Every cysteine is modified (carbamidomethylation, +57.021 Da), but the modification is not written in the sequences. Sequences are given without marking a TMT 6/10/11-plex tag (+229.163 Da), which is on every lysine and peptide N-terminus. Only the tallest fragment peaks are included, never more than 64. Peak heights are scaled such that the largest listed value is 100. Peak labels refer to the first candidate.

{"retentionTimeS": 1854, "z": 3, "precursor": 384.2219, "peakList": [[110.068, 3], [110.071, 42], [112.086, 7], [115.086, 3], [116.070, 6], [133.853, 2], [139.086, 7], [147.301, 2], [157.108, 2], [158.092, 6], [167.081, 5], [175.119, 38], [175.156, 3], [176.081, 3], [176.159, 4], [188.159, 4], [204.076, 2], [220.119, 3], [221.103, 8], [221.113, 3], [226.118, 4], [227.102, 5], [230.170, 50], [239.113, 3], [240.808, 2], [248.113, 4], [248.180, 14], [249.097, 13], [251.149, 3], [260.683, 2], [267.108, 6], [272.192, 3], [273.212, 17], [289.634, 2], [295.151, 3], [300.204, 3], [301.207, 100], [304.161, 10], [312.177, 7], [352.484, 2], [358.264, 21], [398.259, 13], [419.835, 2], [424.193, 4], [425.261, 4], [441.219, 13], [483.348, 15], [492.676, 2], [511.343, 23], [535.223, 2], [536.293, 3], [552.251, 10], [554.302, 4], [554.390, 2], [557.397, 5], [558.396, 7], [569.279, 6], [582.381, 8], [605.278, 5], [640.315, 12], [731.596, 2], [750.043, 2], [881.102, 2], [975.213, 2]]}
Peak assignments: 175.119 [y1]; 304.161 [y2]; 441.219 [y3]; 221.113 [y3^2+]; 569.279 [y4]; 640.315 [y5]; 301.207 [b1]; 398.259 [b2]; 511.343 [b3]; 582.381 [b4]; 157.108 [y1-H2O]; 158.092 [y1-NH3]; 424.193 [y3-NH3]; 552.251 [y4-NH3]; 273.212 [a1]; 483.348 [a3]; 239.113 [HE-CO internal]; 249.097 [HE-H2O internal]; 267.108 [HE internal]; 110.071 [imm H]; 112.086 [imm R-NH3]; 230.170 [intact tag]
Candidate: APLAQHER (confidence 99%)
Modifications: only the fixed ones; Theoretical neutral mass: 1149.6457 Da; Mass error: -1.6 ppm; Matched intensity: 70%; Species: Homo sapiens; Observed mass: 1149.644 Da; Specificity: one end was not made by the enzyme

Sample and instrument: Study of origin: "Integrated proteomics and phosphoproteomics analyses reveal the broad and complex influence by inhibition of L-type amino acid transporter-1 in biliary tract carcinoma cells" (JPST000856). The origin of the sample is Homo sapiens. Recorded for this sample: strain: KKU-213; material: biliary tract cancer cells; extract: IMAC phosphopeptide enrichment. Digestion enzyme: trypsin. Analysis was carried out on Q Exactive.